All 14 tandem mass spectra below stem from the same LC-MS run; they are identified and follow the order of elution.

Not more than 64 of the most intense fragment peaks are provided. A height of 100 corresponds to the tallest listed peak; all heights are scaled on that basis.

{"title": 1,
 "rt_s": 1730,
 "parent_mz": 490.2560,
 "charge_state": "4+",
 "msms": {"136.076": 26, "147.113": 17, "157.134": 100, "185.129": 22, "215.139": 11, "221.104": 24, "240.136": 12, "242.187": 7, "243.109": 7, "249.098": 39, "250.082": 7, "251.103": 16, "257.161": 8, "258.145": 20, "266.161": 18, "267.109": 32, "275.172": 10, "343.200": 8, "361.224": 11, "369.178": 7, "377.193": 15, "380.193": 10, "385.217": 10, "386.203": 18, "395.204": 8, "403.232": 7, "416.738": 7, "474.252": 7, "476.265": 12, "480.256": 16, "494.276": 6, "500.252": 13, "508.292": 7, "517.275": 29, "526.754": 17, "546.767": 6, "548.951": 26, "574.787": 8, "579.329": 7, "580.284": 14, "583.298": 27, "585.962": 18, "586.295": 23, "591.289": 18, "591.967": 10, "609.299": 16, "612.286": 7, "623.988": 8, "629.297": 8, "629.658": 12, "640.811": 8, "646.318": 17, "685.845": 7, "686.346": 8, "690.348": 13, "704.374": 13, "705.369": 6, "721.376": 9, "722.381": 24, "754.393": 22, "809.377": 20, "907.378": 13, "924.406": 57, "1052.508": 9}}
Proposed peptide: ALEHKVDLKDYENQQK
P(correct): 99%
Intensity explained: 72%
Order not fixed by the main ion series: none
Fragment matches: 157.134 = a2, 924.406 = y7, 249.098 = int(EH-18), 267.109 = int(EH), 517.275 = y4, 583.298 = y9^2+, 136.076 = Imm-Y, 548.951 = y13^3+, 185.129 = b2, 754.393 = y12^2+, 809.377 = y6, 258.145 = y2-17, 266.161 = int(HK), 386.203 = y3-17, 526.754 = y8^2+, 646.318 = y5, 147.113 = y1, 480.256 = int(HKVD), 377.193 = int(EHK-18), 690.348 = y11^2+, 500.252 = y4-17, 907.378 = y7-17, 629.658 = y15^3+, 380.193 = int(LEH), 385.217 = y3-18, 275.172 = y2, 591.967 = y14^3+, 721.376 = b12^2+, 1052.508 = y8, 395.204 = int(EHK), 640.811 = y10^2+, 257.161 = y2-18, 343.200 = int(KVD), 629.297 = y5-17, 574.787 = y9-17^2+, 403.232 = y3, 508.292 = int(LEHK), 579.329 = b5, 242.187 = int(LK), 243.109 = int(NQ), 494.276 = int(EHKV)

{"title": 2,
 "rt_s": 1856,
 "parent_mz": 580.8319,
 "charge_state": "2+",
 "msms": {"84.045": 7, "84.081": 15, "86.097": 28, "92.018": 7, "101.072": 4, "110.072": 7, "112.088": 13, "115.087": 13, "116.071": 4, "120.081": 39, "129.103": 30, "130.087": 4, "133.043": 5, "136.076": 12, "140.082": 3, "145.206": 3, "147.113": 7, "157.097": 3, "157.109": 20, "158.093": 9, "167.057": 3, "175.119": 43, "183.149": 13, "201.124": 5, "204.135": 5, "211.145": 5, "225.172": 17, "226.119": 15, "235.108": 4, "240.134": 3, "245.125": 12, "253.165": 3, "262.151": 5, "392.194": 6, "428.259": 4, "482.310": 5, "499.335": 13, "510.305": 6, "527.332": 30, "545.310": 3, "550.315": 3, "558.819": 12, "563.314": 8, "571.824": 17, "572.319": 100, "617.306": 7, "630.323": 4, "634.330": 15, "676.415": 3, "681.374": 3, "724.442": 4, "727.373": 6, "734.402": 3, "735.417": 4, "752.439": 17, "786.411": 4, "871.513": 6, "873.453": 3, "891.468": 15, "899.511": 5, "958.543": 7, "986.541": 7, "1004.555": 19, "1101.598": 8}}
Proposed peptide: RLGTVPQFSR
P(correct): 99%
Intensity explained: 69%
Order not fixed by the main ion series: G3-T4, P6-Q7
Fragment matches: 572.319 = precursor-17^2+, 175.119 = y1, 120.081 = Imm-F, 527.332 = b5, 86.097 = Imm-L/I, 157.109 = y1-18, 1004.555 = y9, 571.824 = precursor-18^2+, 752.439 = b7, 634.330 = y5, 891.468 = y8, 226.119 = int(PQ), 112.088 = Imm-R-17, 499.335 = a5, 245.125 = y2-17, 158.093 = y1-17, 617.306 = y5-17, 958.543 = a9, 84.045 = Imm-Q-17, 986.541 = b9, 392.194 = y3-17, 871.513 = a8, 510.305 = b5-17, 262.151 = y2, 899.511 = b8, 201.124 = int(TV), 724.442 = a7, 428.259 = b4, 235.108 = int(FS), 101.072 = Imm-Q, 735.417 = b7-17, 253.165 = b2-17, 873.453 = y8-18

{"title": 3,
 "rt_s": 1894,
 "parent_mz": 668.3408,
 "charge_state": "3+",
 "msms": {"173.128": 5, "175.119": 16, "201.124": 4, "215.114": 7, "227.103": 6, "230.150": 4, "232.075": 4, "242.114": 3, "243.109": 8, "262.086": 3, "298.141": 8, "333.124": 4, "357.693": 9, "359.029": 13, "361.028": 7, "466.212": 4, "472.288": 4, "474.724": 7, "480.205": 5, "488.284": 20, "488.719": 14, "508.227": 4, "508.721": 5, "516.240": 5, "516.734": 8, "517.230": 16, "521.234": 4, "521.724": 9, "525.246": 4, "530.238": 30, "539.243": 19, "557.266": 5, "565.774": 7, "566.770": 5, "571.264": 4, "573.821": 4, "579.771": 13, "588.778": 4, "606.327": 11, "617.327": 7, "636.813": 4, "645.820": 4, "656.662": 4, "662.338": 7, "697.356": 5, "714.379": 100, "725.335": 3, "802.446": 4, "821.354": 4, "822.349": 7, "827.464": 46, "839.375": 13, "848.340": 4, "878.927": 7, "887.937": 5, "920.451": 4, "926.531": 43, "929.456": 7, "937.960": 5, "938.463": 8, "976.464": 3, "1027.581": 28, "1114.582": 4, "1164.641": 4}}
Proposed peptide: KTC(+57.02)AYTNHTVLPEALER
P(correct): 99%
Intensity explained: 72%
Order not fixed by the main ion series: C3-T6, A14-E16
Fragment matches: 714.379 = y6, 827.464 = y7, 926.531 = y8, 530.238 = b9-18^2+, 1027.581 = y9, 488.284 = y4, 539.243 = b9^2+, 175.119 = y1, 488.719 = b8^2+, 839.375 = b7, 579.771 = b10-18^2+, 357.693 = y6^2+, 938.463 = y16^2+ iso1, 298.141 = int(PEA), 617.327 = y5, 822.349 = b7-17, 662.338 = precursor-18^3+, 878.927 = y15-17^2+, 227.103 = int(PE), 937.960 = y16^2+, 480.205 = b8-17^2+, 697.356 = y6-17, 173.128 = int(TV-28), 1164.641 = y10, 636.813 = b11-17^2+, 230.150 = b2, 588.778 = b10^2+, 573.821 = y10-18^2+, 333.124 = int(TC(+57.02)A), 201.124 = int(TV), 232.075 = int(C(+57.02)A), 821.354 = b7-18, 262.086 = int(TC(+57.02)), 725.335 = b6

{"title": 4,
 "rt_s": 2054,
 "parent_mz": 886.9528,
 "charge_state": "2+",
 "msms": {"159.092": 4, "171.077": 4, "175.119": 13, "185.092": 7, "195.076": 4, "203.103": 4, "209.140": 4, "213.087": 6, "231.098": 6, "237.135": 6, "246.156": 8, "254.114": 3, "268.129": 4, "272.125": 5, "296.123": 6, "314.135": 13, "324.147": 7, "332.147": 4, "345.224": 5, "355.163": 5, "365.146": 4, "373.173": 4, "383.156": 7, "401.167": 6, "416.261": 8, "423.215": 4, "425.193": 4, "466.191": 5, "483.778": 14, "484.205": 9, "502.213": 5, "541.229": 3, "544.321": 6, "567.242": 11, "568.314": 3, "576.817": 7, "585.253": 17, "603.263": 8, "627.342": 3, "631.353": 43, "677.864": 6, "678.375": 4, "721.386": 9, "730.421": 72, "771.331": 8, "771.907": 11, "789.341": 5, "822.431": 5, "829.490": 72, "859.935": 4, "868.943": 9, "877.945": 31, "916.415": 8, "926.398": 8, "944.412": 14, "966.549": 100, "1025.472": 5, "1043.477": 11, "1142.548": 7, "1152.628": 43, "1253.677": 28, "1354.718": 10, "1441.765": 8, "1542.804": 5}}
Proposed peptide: ETTSTTWHVVSQAVAR
P(correct): 99%
Intensity explained: 84%
Order not fixed by the main ion series: none
Fragment matches: 966.549 = y9, 730.421 = y7, 829.490 = y8, 631.353 = y6, 1152.628 = y10, 877.945 = precursor-18^2+, 1253.677 = y11, 483.778 = y9^2+, 944.412 = b8, 175.119 = y1, 314.135 = b3-18, 771.907 = y14^2+, 1043.477 = b9, 1354.718 = y12, 721.386 = y13^2+, 246.156 = y2, 926.398 = b8-18, 416.261 = y4, 603.263 = b6-18, 916.415 = a8, 1441.765 = y13, 324.147 = int(WH), 576.817 = y10^2+, 1142.548 = b10, 401.167 = b4-18, 544.321 = y5, 677.864 = y12^2+, 231.098 = b2, 213.087 = b2-18, 237.135 = int(HV), 822.431 = y15^2+, 789.341 = b7-18, 502.213 = b5-18, 1025.472 = b9-18, 345.224 = y3, 1542.804 = y14, 203.103 = a2, 425.193 = int(TWH), 423.215 = int(WHV), 159.092 = Imm-W, 209.140 = int(HV-28), 332.147 = b3, 627.342 = y11^2+

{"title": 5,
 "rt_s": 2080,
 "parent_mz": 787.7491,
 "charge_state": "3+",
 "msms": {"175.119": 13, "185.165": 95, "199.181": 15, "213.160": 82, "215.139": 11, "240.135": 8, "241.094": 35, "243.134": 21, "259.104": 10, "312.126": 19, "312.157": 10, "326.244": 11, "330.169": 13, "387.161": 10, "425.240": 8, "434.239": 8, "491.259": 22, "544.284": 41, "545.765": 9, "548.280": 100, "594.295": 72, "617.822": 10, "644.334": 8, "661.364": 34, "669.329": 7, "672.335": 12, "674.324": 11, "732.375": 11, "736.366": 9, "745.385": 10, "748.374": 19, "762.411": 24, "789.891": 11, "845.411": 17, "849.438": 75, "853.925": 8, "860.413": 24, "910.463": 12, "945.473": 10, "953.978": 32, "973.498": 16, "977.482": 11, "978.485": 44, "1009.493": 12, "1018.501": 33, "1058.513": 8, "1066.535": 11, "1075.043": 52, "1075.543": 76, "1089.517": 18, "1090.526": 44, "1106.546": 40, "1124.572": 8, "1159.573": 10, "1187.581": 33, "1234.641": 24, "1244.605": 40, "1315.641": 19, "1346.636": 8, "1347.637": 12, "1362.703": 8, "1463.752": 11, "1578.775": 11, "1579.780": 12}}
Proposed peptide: IVIESLQDTQKQESTLGGGTTR
P(correct): 99%
Intensity explained: 66%
Order not fixed by the main ion series: G19-T21
Fragment matches: 548.280 = y6, 185.165 = a2, 213.160 = b2, 1075.543 = y20^2+ iso1, 849.438 = y9, 1075.043 = y20^2+, 978.485 = y10, 1106.546 = y11, 661.364 = y7, 1018.501 = y19^2+, 953.978 = y18^2+, 762.411 = y8, 1234.641 = y12, 491.259 = y5, 243.134 = int(IE), 1089.517 = y11-17, 845.411 = y16-17^2+, 330.169 = int(IES), 175.119 = y1, 910.463 = y17^2+, 1579.780 = y15 iso1, 1009.493 = y19-18^2+, 732.375 = y14^2+, 1463.752 = y14, 789.891 = y15^2+, 1066.535 = y20-17^2+, 215.139 = int(TL), 1578.775 = y15, 326.244 = b3, 617.822 = y12^2+, 945.473 = y18-17^2+, 745.385 = y8-17, 312.157 = int(IES-18), 853.925 = y16^2+, 644.334 = y7-17, 434.239 = y4, 1124.572 = y21^2+, 1362.703 = y13

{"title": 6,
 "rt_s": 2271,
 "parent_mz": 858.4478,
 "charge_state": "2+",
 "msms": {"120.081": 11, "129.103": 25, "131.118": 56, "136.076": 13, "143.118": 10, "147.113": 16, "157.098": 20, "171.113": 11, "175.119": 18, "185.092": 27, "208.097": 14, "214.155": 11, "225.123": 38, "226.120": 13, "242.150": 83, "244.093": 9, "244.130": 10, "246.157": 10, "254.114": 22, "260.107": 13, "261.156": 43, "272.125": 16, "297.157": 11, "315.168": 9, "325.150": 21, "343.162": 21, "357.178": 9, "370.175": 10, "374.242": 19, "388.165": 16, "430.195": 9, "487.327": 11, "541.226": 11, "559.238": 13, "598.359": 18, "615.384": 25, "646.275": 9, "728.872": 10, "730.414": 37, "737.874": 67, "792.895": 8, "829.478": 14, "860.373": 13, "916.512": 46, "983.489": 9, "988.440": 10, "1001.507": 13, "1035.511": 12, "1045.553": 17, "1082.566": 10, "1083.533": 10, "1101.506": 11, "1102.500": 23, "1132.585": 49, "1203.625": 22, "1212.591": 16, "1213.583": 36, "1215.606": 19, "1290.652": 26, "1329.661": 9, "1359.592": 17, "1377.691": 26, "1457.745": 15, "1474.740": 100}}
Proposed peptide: LQPSSASESVDQLLNK
P(correct): 99%
Intensity explained: 66%
Order not fixed by the main ion series: L1-Q2
Fragment matches: 1474.740 = y14, 242.150 = b2, 737.874 = y14^2+, 1132.585 = y10, 916.512 = y8, 261.156 = y2, 225.123 = b2-17, 730.414 = y6, 185.092 = int(PS), 1377.691 = y13, 1290.652 = y12, 129.103 = y1-18, 615.384 = y5, 254.114 = int(PSS-18), 1203.625 = y11, 343.162 = int(VDQ), 157.098 = int(PS-28), 374.242 = y3, 598.359 = y5-17, 1045.553 = y9, 147.113 = y1, 272.125 = int(PSS), 829.478 = y7, 559.238 = int(PSSASE), 226.120 = int(QP), 1101.506 = b11, 487.327 = y4, 214.155 = a2, 244.130 = y2-17, 728.872 = y14-18^2+, 430.195 = int(SVDQ), 357.178 = int(DQL), 244.093 = int(DQ), 792.895 = y15-18^2+

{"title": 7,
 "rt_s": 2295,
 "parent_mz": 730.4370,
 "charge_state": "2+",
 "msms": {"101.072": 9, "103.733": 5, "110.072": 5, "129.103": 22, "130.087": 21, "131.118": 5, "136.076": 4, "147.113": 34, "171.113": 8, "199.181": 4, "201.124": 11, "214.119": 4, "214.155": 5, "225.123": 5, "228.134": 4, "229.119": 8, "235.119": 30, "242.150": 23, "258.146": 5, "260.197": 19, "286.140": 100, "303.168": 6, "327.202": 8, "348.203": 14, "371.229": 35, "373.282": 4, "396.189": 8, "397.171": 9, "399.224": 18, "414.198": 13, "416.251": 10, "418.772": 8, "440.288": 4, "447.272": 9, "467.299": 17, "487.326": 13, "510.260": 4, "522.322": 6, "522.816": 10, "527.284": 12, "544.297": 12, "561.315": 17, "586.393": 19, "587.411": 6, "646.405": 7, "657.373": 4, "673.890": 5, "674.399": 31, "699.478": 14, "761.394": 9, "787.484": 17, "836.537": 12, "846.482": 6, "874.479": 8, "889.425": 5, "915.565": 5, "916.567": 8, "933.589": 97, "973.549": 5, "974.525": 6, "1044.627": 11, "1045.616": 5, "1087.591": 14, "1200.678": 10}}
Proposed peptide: IGDLQPHIVNLLK
P(correct): 99%
Intensity explained: 87%
Order not fixed by the main ion series: none
Fragment matches: 286.140 = b3, 933.589 = y8, 371.229 = a4, 147.113 = y1, 674.399 = int(PHIVNL), 235.119 = int(PH), 242.150 = int(LQ), 129.103 = y1-18, 130.087 = y1-17, 260.197 = y2, 586.393 = y5, 399.224 = b4, 467.299 = y8^2+, 561.315 = int(PHIVN), 1087.591 = b10, 348.203 = int(PHI), 699.478 = y6, 487.326 = y4, 414.198 = int(GDLQ), 544.297 = b10^2+, 527.284 = b5, 836.537 = y7, 201.124 = int(DL-28), 1044.627 = y9-17, 1200.678 = b11, 522.816 = y9-17^2+, 447.272 = int(PHIV), 101.072 = Imm-Q, 761.394 = b7, 874.479 = b8, 171.113 = b2, 418.772 = y7^2+, 229.119 = int(DL), 916.567 = y8-17, 327.202 = int(IVN), 846.482 = a8, 110.072 = Imm-H, 214.155 = int(LQ-28), 673.890 = y12^2+, 258.146 = a3, 973.549 = b9, 214.119 = int(VN), 228.134 = int(NL), 510.260 = b5-17, 373.282 = y3, 440.288 = int(IVNL)

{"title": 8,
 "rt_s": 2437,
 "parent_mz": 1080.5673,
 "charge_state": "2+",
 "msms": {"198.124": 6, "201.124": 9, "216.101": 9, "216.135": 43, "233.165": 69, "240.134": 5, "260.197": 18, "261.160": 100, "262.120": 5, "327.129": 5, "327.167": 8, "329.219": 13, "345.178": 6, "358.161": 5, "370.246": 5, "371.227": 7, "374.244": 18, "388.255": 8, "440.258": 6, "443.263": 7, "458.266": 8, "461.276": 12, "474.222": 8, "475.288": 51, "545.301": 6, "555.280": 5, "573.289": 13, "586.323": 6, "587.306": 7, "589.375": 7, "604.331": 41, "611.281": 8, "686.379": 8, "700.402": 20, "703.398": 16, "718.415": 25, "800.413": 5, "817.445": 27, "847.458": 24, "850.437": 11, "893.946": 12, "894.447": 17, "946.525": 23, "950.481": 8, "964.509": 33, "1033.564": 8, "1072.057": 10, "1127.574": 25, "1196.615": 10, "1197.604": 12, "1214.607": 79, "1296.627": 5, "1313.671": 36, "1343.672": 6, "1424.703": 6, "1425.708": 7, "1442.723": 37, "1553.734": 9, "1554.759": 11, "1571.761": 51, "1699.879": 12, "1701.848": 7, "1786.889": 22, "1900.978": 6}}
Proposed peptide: FLISKEEVSYFNVESQLK
P(correct): 99%
Intensity explained: 89%
Order not fixed by the main ion series: F1-L2, L17-K18
Fragment matches: 261.160 = b2, 1214.607 = y10, 233.165 = a2, 1571.761 = y13, 475.288 = y4, 216.135 = int(SK), 604.331 = y5, 1442.723 = y12, 1313.671 = y11, 964.509 = y8, 817.445 = y7, 1127.574 = y9, 718.415 = b6, 847.458 = b7, 946.525 = b8, 1786.889 = y15, 700.402 = b6-18, 260.197 = y2, 374.244 = b3, 894.447 = y15^2+ iso1, 703.398 = y6, 329.219 = int(ISK), 461.276 = b4, 893.946 = y15^2+, 850.437 = y14^2+, 1072.057 = precursor-17^2+, 1196.615 = b10, 201.124 = int(IS), 388.255 = y3, 686.379 = y6-17, 458.266 = y4-17, 474.222 = int(SKEE), 950.481 = y16^2+, 327.167 = int(SKE-18), 1033.564 = b9, 371.227 = y3-17, 443.263 = b4-18, 589.375 = b5, 1425.708 = y12-18 iso1, 587.306 = y5-17, 586.323 = y5-18, 198.124 = int(SK-18), 1424.703 = y12-18, 345.178 = int(SKE), 262.120 = int(FN), 555.280 = y9-18^2+, 370.246 = y3-18, 358.161 = int(EEV), 800.413 = y7-17

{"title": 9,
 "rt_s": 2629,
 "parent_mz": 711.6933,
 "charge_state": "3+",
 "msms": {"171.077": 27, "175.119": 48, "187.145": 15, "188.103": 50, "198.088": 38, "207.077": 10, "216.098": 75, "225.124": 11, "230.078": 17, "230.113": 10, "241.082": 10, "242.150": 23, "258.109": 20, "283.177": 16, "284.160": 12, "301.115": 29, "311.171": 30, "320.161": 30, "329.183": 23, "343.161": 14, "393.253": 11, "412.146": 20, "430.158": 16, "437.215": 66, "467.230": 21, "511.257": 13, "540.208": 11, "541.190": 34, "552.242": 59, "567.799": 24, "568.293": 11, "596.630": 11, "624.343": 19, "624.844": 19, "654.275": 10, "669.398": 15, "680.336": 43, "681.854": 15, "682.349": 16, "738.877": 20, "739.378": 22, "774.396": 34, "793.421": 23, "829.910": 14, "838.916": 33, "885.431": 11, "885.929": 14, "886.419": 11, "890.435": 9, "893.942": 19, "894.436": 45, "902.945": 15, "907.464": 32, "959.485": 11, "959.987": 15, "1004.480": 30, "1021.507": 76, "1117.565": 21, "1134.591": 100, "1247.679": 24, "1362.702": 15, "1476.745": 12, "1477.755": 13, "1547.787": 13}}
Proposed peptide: NTLQEANDILNNLKDFDR
P(correct): 99%
Intensity explained: 79%
Order not fixed by the main ion series: N1-T2, F16-D17
Fragment matches: 1134.591 = y9, 1021.507 = y8, 216.098 = b2, 437.215 = y3, 552.242 = y4, 188.103 = a2, 175.119 = y1, 894.436 = y15-17^2+, 680.336 = y5, 198.088 = b2-18, 774.396 = y13^2+, 838.916 = y14^2+, 907.464 = y7, 311.171 = b3-18, 1004.480 = y8-17, 301.115 = int(AND), 1247.679 = y10, 567.799 = y9^2+, 793.421 = y6, 242.150 = int(LQ), 329.183 = b3, 739.378 = y12^2+ iso1, 1117.565 = y9-17, 738.877 = y12^2+, 258.109 = int(QE), 624.844 = y10^2+ iso1, 893.942 = y15-18^2+, 624.343 = y10^2+, 230.078 = int(ND), 430.158 = int(EAND), 902.945 = y15^2+, 681.854 = y11^2+, 1362.702 = y11, 959.987 = y16^2+ iso1, 829.910 = y14-18^2+, 343.161 = int(NDI), 1547.787 = y13, 1477.755 = y12 iso1, 511.257 = y8^2+, 1476.745 = y12, 959.485 = y16^2+, 230.113 = int(QE-28), 890.435 = y7-17

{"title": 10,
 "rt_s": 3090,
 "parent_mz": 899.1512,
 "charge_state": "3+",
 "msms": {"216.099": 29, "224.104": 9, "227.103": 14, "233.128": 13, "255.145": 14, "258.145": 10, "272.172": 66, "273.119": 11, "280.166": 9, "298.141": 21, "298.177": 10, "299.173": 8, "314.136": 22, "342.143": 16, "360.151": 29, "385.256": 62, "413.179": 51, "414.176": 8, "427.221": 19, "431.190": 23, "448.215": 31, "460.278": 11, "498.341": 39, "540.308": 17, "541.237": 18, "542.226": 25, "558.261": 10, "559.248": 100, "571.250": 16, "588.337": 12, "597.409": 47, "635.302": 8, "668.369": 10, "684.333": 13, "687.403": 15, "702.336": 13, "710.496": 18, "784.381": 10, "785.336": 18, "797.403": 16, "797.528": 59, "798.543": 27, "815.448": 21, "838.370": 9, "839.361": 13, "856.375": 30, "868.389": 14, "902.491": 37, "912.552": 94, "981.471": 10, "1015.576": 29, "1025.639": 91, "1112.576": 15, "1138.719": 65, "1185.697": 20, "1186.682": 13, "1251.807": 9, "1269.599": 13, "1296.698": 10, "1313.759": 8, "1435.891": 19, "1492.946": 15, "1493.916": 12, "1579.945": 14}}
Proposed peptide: SPEILQESQQELQGLLSQVQALEK
P(correct): 90%
Intensity explained: 18%
Order not fixed by the main ion series: S1-E3, S8-E11, G14-L15, A21-K24
Fragment matches: 902.491 = y8, 1015.576 = y9, 314.136 = b3, 815.448 = y7, 1185.697 = y11, 427.221 = b4, 540.308 = b5, 797.403 = b7, 687.403 = y6, 1269.599 = b11, 588.337 = y5, 460.278 = y4, 668.369 = b6, 1296.698 = y12-17, 258.145 = y2-18, 1313.759 = y12

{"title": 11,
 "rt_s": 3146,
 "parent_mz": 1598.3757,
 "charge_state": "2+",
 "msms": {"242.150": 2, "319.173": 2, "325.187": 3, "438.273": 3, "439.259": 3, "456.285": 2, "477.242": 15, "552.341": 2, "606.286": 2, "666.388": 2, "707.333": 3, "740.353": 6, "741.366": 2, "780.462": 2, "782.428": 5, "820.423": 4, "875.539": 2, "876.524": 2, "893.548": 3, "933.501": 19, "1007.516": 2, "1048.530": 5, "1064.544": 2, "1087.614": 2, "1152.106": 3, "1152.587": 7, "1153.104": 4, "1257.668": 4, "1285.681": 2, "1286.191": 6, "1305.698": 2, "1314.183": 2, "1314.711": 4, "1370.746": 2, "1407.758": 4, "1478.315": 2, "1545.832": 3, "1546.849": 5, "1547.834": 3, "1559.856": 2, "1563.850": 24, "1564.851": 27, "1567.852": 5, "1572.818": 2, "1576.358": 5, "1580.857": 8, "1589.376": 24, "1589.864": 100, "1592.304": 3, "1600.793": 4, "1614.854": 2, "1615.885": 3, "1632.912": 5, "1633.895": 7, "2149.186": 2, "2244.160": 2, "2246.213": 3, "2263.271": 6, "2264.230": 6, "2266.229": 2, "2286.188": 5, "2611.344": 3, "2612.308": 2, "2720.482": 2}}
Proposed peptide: QLTLLGGPIPNTGAALDFVLRDILTESAGSR
P(correct): 90%
Intensity explained: 73%
Order not fixed by the main ion series: Q1-L2, T3-L4, G7-P8, P10-D17, F18-R21, S27-A28, G29-R31
Fragment matches: 1589.864 = precursor-17^2+, 1564.851 = y14 iso1, 1563.850 = y14, 1589.376 = precursor-18^2+, 933.501 = y9, 477.242 = y5, 1286.191 = y25^2+ iso1, 2263.271 = b22, 2286.188 = y22-17, 1632.912 = b17, 1048.530 = y10, 820.423 = y8, 707.333 = y7, 325.187 = b3-18, 1152.106 = y22^2+, 439.259 = b4-17, 438.273 = b4-18, 2246.213 = b22-17, 893.548 = b9, 1545.832 = y14-18, 1615.885 = b17-17, 242.150 = b2, 875.539 = b9-18, 1370.746 = y27^2+, 876.524 = b9-17, 666.388 = b7-17, 1285.681 = y25^2+, 552.341 = b5-17, 319.173 = y3, 1314.183 = y26^2+, 606.286 = y6, 780.462 = b8, 1087.614 = b11-17, 456.285 = b4

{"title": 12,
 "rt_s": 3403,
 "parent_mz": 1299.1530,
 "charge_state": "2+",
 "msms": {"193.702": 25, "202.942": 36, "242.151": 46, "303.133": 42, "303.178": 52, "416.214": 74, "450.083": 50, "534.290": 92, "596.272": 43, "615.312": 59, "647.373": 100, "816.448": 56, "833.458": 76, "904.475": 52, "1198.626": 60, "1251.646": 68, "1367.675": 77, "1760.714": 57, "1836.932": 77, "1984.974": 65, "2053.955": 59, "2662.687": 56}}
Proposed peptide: SSQLQAFLQDLDAFEAWLSTAQK
P(correct): 90%
Intensity explained: 46%
Order not fixed by the main ion series: S1-Q3, Q5-A6, F7-D12, A13-E15, S19-K23
Fragment matches: 647.373 = y6, 534.290 = y5, 833.458 = y7, 416.214 = b4, 1251.646 = y11, 615.312 = b6, 904.475 = y8, 242.151 = int(QL), 303.133 = b3

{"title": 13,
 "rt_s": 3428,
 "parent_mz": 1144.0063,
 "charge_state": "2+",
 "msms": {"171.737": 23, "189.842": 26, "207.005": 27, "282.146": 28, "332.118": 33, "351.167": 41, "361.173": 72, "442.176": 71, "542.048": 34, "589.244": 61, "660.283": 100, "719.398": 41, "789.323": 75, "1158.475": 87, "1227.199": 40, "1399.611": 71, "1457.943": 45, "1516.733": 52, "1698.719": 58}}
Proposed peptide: (-17.03)-QGLC(+57.02)FAEVLQTMC(+57.02)QMASSSR
P(correct): 90%
Intensity explained: 50%
Order not fixed by the main ion series: Q1-L3, L9-Q10, T11-R20
Fragment matches: 660.283 = b6, 1158.475 = y10, 789.323 = b7, 1399.611 = y12, 442.176 = b4, 589.244 = b5, 282.146 = b3

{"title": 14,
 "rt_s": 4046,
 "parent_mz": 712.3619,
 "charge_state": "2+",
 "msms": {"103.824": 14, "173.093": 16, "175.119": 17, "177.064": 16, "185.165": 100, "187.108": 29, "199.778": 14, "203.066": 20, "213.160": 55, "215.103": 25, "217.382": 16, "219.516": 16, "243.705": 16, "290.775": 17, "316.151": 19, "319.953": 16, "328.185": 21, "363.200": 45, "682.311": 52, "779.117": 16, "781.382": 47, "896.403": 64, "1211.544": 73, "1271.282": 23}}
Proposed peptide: LVDSLDVGFDTSR
P(correct): 99%
Intensity explained: 76%
Order not fixed by the main ion series: L1-V2, S4-L5, G8-D10, T11-S12
Fragment matches: 185.165 = a2, 1211.544 = y11, 896.403 = y8, 213.160 = b2, 682.311 = y6, 781.382 = y7, 363.200 = y3, 187.108 = int(VD-28), 215.103 = int(VD), 328.185 = b3, 203.066 = int(DS), 316.151 = int(DSL), 175.119 = y1

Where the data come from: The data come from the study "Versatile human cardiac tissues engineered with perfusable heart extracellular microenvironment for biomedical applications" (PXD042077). Sample species: Sus scrofa domesticus. Recorded for this sample: material: decellularized heart extracellular matrix hydrogel. The digestion used trypsin. Mass spectrometer: Q Exactive HF. Fragmentation method: HCD.